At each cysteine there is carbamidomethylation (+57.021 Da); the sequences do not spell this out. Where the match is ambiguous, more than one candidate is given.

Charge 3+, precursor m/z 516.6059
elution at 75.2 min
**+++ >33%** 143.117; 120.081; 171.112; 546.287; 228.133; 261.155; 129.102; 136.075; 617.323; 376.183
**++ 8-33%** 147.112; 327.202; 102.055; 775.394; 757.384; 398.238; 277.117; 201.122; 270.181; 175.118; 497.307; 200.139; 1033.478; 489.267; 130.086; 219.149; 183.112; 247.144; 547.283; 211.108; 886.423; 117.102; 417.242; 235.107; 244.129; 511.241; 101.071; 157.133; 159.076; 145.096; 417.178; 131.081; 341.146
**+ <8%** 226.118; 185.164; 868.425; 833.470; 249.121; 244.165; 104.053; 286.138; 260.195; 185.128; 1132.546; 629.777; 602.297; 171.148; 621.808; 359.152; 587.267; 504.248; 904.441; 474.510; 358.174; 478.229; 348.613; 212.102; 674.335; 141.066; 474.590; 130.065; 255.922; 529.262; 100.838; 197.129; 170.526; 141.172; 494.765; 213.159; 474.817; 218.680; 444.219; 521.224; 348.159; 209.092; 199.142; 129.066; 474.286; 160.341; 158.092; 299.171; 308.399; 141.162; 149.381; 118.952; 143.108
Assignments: y1 +K 147.112, y2 +N 261.155, y2²⁺ 131.081, y3 +D 376.183, y4 +I 489.267, y5 +G 546.287, y6 +A 617.323, y8 +GT 775.394, y9 +E 904.441, b2 +AV 171.112, b3 +V 270.181, b4 +Q 398.238, b5 +V 497.307, y1-H2O 129.102, y1-NH3 130.086, y2-NH3 244.129, y3-H2O 358.174, y3-NH3 359.152, y5-NH3 529.262, y8-H2O 757.384, y9-H2O 886.423, y11-H2O 1132.546, a2 143.117, int. AG 129.066, int. GT-H2O 141.066, int. GT 159.076, int. VV-CO 171.148, int. VV 199.142, int. VQ-CO 200.139, int. VF-CO 219.149, int. VQ 228.133, int. VF 247.144, int. FE-CO 249.121, int. FE 277.117, int. GID 286.138, int. VVQ 327.202, int. QVFE 504.248, imm. Q 101.071, imm. E 102.055, imm. F 120.081
Proposed peptide: AVVQVFEGTAGIDNK (0.99)
PTMs: none
Formula: C68H110N18O23
Theoretical neutral mass: 1546.7991 Da
Mass error: -2.1 ppm
Bonds covered: 12 of 14
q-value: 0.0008
Precursor neutral mass: 1546.796 Da

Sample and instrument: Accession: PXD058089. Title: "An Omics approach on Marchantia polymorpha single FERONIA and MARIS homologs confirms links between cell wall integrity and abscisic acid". This one is from Marchantia polymorpha. The proteins were cleaved with trypsin. These are HCD spectra acquired on Q Exactive Plus.